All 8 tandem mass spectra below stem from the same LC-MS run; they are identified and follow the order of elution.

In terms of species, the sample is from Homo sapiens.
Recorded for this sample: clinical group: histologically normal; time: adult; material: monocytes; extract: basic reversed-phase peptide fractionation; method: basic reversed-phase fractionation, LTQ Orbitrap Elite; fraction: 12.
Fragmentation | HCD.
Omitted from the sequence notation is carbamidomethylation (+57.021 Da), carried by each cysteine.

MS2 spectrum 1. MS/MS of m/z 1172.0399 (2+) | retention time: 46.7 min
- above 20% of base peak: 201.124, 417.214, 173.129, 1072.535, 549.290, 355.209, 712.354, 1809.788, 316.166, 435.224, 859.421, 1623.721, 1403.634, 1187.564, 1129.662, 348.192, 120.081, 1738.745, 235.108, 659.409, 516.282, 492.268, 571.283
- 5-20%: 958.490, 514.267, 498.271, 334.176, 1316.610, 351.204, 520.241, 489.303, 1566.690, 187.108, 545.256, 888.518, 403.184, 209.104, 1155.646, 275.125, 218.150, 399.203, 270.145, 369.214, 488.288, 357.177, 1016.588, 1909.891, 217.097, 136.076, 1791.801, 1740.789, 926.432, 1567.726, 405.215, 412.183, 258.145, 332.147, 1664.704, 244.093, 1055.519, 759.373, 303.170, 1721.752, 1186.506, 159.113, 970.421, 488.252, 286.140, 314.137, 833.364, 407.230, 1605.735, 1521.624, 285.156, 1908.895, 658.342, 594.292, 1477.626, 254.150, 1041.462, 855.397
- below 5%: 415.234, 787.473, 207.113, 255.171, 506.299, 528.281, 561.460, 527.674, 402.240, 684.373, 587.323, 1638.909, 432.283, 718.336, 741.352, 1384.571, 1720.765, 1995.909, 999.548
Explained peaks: 120.08 [F immonium]; 136.08 [Y immonium]; 159.11 [int SV-CO]; 173.13 [a2]; 187.11 [int SV]; 201.12 [b2]; 207.11 [int FS-CO]; 209.10 [int HA]; 217.10 [int FS-H2O]; 218.15 [y2]; 235.11 [int FS]; 244.09 [int ADG]; 258.15 [int SVA]; 275.13 [int HH]; 286.14 [int VAD]; 316.17 [int VFS-H2O]; 332.15 [int GHH]; 334.18 [int VFS]; 348.19 [b3]; 355.21 [y3]; 403.18 [int GHHA]; 405.22 [int FSVA]; 407.23 [a4]; 417.21 [b4-H2O]; 435.22 [b4]; 492.27 [y4]; 516.28 [b5-H2O]; 549.29 [y5]; 587.32 [b6-H2O]; 712.35 [y6]; 759.37 [b8-H2O]; 859.42 [y7]; 958.49 [y8]; 1072.54 [y9]; 1187.56 [y10]; 1316.61 [y11]; 1403.63 [y12]; 1566.69 [y13]; 1623.72 [y14]; 1738.75 [y15]; 1809.79 [y16]
Peptide: TVFSVADGYSEN(+0.98)NVFYGHHAK [confident]
Modified residues: deamidation on N12; Chemical formula: C106H147N27O34; Intensity explained: 68%; Taxon: Homo sapiens

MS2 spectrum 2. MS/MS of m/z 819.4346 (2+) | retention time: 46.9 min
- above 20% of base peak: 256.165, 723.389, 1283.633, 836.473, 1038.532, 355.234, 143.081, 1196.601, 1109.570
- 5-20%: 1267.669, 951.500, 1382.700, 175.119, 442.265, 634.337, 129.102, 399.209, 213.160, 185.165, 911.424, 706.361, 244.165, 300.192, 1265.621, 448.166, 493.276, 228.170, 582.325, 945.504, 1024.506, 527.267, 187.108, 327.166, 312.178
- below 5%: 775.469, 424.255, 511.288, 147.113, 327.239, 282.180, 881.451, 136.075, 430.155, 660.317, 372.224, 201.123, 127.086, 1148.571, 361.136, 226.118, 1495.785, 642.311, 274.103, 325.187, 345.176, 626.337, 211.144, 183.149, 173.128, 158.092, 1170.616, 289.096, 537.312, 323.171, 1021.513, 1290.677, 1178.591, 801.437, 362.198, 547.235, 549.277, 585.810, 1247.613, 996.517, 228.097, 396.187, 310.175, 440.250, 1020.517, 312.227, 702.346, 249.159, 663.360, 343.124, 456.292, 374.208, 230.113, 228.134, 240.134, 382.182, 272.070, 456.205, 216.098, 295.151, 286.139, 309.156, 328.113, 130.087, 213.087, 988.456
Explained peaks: 143.08 [b1]; 158.09 [y1-NH3]; 175.12 [y1]; 183.15 [int IP-CO]; 185.17 [int LV-CO]; 187.11 [int VS]; 211.14 [int IP]; 213.16 [int LV]; 216.10 [int QS]; 228.13 [int VQ]; 228.17 [a2]; 256.17 [b2]; 274.10 [int ASD]; 282.18 [int LVS-H2O]; 295.15 [y2-NH3]; 300.19 [int LVS]; 312.18 [y2]; 325.19 [int PVQ]; 327.24 [a3]; 345.18 [int VSSA]; 355.23 [b3]; 361.14 [int SASD]; 382.18 [y3-NH3]; 399.21 [y3]; 424.26 [b4-H2O]; 442.27 [b4]; 511.29 [b5-H2O]; 527.27 [y4]; 549.28 [int PVQSH]; 582.33 [b6-H2O]; 626.34 [y5]; 706.36 [y6-NH3]; 723.39 [y6]; 836.47 [y7]; 951.50 [y8]; 1020.52 [y9-H2O]; 1021.51 [y9-NH3]; 1038.53 [y9]; 1109.57 [y10]; 1178.59 [y11-H2O]; 1196.60 [y11]; 1265.62 [y12-H2O]; 1283.63 [y12]; 1382.70 [y13]; 1495.79 [y14]
Peptide: (+43.01)-VLVSSASDIPVQSHR [confident]
Modified residues: carbamylation on the N-terminus; Chemical formula: C69H116N22O24; Intensity explained: 77%; Taxon: Homo sapiens

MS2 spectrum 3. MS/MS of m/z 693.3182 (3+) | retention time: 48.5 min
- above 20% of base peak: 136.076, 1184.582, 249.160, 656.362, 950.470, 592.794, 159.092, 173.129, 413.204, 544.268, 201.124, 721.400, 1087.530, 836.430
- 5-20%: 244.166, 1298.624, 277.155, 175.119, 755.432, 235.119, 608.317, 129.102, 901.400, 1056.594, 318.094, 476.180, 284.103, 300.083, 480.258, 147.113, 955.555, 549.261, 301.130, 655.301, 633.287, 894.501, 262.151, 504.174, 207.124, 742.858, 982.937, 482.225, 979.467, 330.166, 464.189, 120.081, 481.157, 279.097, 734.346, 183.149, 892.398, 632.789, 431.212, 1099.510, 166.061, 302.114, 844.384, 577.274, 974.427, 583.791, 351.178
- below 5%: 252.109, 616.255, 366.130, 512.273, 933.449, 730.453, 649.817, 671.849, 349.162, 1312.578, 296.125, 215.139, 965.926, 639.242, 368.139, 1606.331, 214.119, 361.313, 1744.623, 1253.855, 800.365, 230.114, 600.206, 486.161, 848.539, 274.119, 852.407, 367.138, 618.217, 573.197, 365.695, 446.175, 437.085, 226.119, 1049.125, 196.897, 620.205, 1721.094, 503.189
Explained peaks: 120.08 [F immonium]; 136.08 [Y immonium]; 159.09 [W immonium]; 175.12 [y1]; 207.12 [int PH-CO]; 235.12 [int PH]; 249.16 [a2]; 252.11 [int HN]; 262.15 [y2]; 274.12 [int DW-CO]; 277.16 [b2]; 279.10 [int YD]; 300.08 [int DSD-H2O]; 301.13 [int WN]; 302.11 [int DW]; 318.09 [int DSD]; 349.16 [int NPH]; 366.13 [int YDS]; 367.14 [int HND]; 464.19 [int PHND]; 480.26 [y4]; 481.16 [int YDSD]; 503.19 [int SDWN]; 504.17 [int DSDW]; 544.27 [y9²⁺]; 577.27 [int PHNDI]; 583.79 [y10-H2O²⁺]; 592.79 [y10²⁺]; 608.32 [y5]; 649.82 [y11²⁺]; 721.40 [y6]; 734.35 [y12-NH3²⁺]; 742.86 [y12²⁺]; 800.37 [y13²⁺]; 836.43 [y7]; 892.40 [y15-H2O²⁺]; 901.40 [y15²⁺]; 933.45 [y8-NH3]; 950.47 [y8]; 982.94 [y16²⁺]; 1087.53 [y9]; 1184.58 [y10]; 1298.62 [y11]
Peptide: IYDSDWNPHNDIQAFSR [confident]
Modified residues: none; Chemical formula: C92H128N26O30; Intensity explained: 62%

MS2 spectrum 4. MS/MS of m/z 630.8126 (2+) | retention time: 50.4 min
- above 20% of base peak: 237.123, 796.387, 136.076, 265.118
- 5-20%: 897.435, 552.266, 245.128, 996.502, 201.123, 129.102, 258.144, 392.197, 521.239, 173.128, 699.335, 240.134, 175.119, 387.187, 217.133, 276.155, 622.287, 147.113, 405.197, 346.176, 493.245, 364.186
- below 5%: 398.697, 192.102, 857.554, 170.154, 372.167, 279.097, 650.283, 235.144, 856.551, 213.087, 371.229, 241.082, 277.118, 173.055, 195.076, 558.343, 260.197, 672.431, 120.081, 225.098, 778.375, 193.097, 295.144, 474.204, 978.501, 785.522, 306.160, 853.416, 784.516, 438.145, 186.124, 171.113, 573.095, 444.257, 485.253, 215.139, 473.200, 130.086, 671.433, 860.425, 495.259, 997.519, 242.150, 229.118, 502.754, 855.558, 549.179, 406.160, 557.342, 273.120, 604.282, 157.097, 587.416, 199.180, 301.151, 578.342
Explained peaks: 120.08 [F immonium]; 129.10 [y1-H2O]; 130.09 [y1-NH3]; 136.08 [Y immonium]; 147.11 [y1]; 173.13 [int VT-CO]; 201.12 [int VT]; 217.13 [int PF-CO]; 237.12 [a2]; 245.13 [int PF]; 258.14 [y2-H2O]; 265.12 [b2]; 276.16 [y2]; 277.12 [int FE]; 295.14 [int FF]; 346.18 [b3-H2O]; 364.19 [b3]; 387.19 [y3-H2O]; 392.20 [int PFF]; 398.70 [y6²⁺]; 405.20 [y3]; 406.16 [int FEE]; 493.25 [int TPFF]; 521.24 [int PFFE]; 552.27 [y4]; 650.28 [int PFFEE]; 699.34 [y5]; 778.38 [y6-H2O]; 796.39 [y6]; 897.44 [y7]; 978.50 [y8-H2O]; 996.50 [y8]
Peptide: TYVTPFFEEK [confident]
Modified residues: none; Chemical formula: C61H85N11O18; Intensity explained: 73%; Taxon: Homo sapiens

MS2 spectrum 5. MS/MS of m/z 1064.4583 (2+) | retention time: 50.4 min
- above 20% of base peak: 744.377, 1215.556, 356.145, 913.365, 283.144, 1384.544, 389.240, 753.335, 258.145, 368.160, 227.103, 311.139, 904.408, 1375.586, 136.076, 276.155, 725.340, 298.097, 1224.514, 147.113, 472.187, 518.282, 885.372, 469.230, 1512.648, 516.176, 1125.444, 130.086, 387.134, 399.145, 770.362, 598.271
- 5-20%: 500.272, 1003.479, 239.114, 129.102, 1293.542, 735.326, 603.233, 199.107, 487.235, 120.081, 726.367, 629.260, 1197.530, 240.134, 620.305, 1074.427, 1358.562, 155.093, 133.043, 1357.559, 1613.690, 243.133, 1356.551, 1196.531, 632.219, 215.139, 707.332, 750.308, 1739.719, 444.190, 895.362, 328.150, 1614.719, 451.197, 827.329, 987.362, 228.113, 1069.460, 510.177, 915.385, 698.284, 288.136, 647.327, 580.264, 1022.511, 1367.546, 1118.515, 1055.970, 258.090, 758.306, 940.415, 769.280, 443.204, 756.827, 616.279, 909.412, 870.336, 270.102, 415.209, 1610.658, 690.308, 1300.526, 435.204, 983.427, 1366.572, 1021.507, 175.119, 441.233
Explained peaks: 120.08 [F immonium]; 129.10 [y1-H2O]; 130.09 [y1-NH3]; 133.04 [C(cam) immonium]; 136.08 [Y immonium]; 147.11 [y1]; 199.11 [int PE-CO]; 215.14 [int EL-CO]; 227.10 [int PE]; 239.11 [int TH]; 243.13 [int EL]; 258.09 [int CP]; 258.15 [y2-H2O]; 270.10 [int HC-CO]; 276.16 [y2]; 283.14 [a2]; 298.10 [int HC]; 311.14 [b2]; 356.15 [int PEE]; 368.16 [b3]; 387.13 [int CPE]; 389.24 [y3]; 399.15 [int THC]; 443.20 [int GFTH]; 469.23 [int PEEL]; 472.19 [int CPDV]; 500.27 [y4-H2O]; 510.18 [int HCPD]; 516.18 [int CPEE]; 518.28 [y4]; 598.27 [b5-H2O]; 616.28 [b5]; 647.33 [y5]; 698.28 [int PDVCPE]; 725.34 [a6]; 726.37 [y6-H2O]; 735.33 [b6-H2O]; 744.38 [y6]; 753.34 [b6]; 756.83 [y12²⁺]; 885.37 [a7]; 895.36 [b7-H2O]; 904.41 [y7]; 913.37 [b7]; 1003.48 [y8]; 1125.44 [b9]; 1215.56 [y10]; 1224.51 [b10]; 1356.55 [a11]; 1357.56 [a11 13C]; 1358.56 [y11-NH3]; 1375.59 [y11]; 1384.54 [b11]; 1512.65 [y12]; 1613.69 [y13]
Peptide: YFGFTHCPDVCPEELEK [confident]
Modified residues: only the fixed ones; Chemical formula: C95H134N22O30S2; Intensity explained: 78%; Taxon: Homo sapiens

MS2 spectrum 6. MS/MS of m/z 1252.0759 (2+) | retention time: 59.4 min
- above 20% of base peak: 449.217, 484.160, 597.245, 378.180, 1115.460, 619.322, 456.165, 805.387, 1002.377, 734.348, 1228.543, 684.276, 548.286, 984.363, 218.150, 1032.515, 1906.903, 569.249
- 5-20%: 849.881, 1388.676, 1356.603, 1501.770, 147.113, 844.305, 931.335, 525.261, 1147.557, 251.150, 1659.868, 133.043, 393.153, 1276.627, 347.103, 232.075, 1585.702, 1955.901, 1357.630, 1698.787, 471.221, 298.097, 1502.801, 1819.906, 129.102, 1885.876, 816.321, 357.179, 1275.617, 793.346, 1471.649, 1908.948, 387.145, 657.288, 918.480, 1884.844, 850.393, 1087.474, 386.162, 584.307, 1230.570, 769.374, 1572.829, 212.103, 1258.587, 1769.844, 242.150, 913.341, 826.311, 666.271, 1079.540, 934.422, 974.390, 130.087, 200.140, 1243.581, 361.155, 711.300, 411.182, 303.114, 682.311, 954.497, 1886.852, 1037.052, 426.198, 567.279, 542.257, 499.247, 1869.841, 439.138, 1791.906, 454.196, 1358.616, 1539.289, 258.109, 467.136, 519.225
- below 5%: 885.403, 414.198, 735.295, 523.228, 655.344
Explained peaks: 129.10 [y1-H2O]; 130.09 [y1-NH3]; 133.04 [C(cam) immonium]; 147.11 [y1]; 200.14 [y2-H2O]; 218.15 [y2]; 232.08 [int AC]; 242.15 [int LQ]; 251.15 [int HL]; 258.11 [int ADA]; 298.10 [int CH]; 303.11 [int ACA]; 347.10 [b3]; 357.18 [int LQD]; 361.16 [y3-NH3]; 378.18 [y3]; 411.18 [int CHL]; 414.20 [int DNIA]; 449.22 [y4]; 456.17 [a4]; 467.14 [b4-NH3]; 471.22 [int LQDN]; 484.16 [b4]; 548.29 [y5]; 569.25 [a5]; 597.25 [b5]; 619.32 [y6]; 666.27 [b6-H2O]; 684.28 [b6]; 734.35 [y7]; 793.35 [b14²⁺]; 805.39 [y8]; 844.31 [b7]; 849.88 [b15²⁺]; 885.40 [b16²⁺]; 918.48 [y9]; 931.34 [b8]; 984.36 [b9-H2O]; 1002.38 [b9]; 1032.52 [y10]; 1115.46 [b10]; 1228.54 [b11]; 1258.59 [y12-NH3]; 1356.60 [b12]; 1388.68 [y13]; 1501.77 [y14]; 1906.90 [y18]
Peptide: N(+0.98)ACHLSCSALLQDNIADAVACAK [confident]
Modified residues: deamidation on N1; Chemical formula: C101H167N31O37S3; Intensity explained: 71%; Taxon: Homo sapiens

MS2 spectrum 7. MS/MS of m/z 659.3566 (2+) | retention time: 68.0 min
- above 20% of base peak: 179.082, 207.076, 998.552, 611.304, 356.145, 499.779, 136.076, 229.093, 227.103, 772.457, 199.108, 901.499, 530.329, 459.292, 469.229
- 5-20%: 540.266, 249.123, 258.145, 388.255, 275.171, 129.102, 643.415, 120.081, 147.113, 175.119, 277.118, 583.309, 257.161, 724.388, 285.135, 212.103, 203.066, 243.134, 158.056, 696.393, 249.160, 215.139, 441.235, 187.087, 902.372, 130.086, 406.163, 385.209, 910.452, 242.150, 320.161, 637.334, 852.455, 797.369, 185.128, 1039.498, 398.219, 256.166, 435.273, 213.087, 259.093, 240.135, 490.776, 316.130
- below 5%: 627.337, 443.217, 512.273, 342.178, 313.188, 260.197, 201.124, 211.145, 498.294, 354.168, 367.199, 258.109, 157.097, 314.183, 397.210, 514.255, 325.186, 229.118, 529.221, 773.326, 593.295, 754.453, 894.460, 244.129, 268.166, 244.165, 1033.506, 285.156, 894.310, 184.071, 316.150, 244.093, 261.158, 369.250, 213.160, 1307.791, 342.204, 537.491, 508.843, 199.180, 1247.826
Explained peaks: 129.10 [y1-H2O]; 130.09 [y1-NH3]; 136.08 [Y immonium]; 147.11 [y1]; 179.08 [a1]; 185.13 [int LA]; 199.11 [int PE-CO]; 207.08 [b1]; 211.15 [int LP]; 215.14 [int EL-CO]; 227.10 [int PE]; 242.15 [int LQ]; 243.13 [int EL]; 256.17 [int LAA]; 257.16 [y2-H2O]; 258.15 [y2-NH3]; 259.09 [int EE]; 275.17 [y2]; 313.19 [int ALQ]; 320.16 [b2]; 356.15 [int PEE]; 369.25 [int LAAL]; 385.21 [int ELAA]; 388.26 [y3]; 443.22 [int EELA]; 459.29 [y4]; 469.23 [int LPEE]; 490.78 [y9-H2O²⁺]; 499.78 [y9²⁺]; 530.33 [y5]; 540.27 [int PEELA]; 611.30 [int PEELAA]; 643.42 [y6]; 754.45 [y7-H2O]; 772.46 [y7]; 901.50 [y8]; 998.55 [y9]
Peptide: (+43.01)-YLPEELAALQK [confident]
Modified residues: carbamylation on the N-terminus; Chemical formula: C60H96N14O19; Intensity explained: 67%; Taxon: Homo sapiens

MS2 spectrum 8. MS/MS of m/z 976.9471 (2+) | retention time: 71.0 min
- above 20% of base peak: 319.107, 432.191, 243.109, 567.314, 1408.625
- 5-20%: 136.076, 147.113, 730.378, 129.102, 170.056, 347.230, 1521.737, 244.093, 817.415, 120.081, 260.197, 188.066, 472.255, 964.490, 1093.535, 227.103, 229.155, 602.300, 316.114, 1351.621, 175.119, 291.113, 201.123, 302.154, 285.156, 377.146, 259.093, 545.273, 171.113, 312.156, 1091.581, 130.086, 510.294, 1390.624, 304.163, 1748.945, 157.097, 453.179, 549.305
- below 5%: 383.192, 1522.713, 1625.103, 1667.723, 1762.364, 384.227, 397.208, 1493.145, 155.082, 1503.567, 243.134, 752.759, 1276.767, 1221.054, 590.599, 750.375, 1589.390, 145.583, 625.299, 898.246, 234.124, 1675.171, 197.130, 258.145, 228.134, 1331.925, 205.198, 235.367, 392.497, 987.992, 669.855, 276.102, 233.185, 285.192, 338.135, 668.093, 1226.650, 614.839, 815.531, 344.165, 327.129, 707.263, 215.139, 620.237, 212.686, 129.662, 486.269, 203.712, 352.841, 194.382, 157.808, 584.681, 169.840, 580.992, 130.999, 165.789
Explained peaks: 120.08 [F immonium]; 129.10 [y1-H2O]; 130.09 [y1-NH3]; 136.08 [Y immonium]; 147.11 [y1]; 170.06 [b2-H2O]; 171.11 [int LG]; 188.07 [b2]; 201.12 [int SL]; 259.09 [int EE]; 260.20 [y2]; 291.11 [a3]; 302.15 [int GML]; 316.11 [int GEE]; 319.11 [b3]; 347.23 [y3]; 432.19 [b4]; 510.29 [y4]; 545.27 [b5]; 549.31 [y5-H2O]; 567.31 [y5]; 602.30 [b6]; 730.38 [y6]; 817.42 [y7]; 964.49 [y8]; 1093.54 [y9]; 1351.62 [y11]; 1390.62 [y12-H2O]; 1408.63 [y12]; 1521.74 [y13]
Peptide: (+43.01)-SGMLLGEEEFSYGYSLK [confident]
Modified residues: carbamylation on the N-terminus; Chemical formula: C87H129N19O30S; Intensity explained: 57%; Taxon: Homo sapiens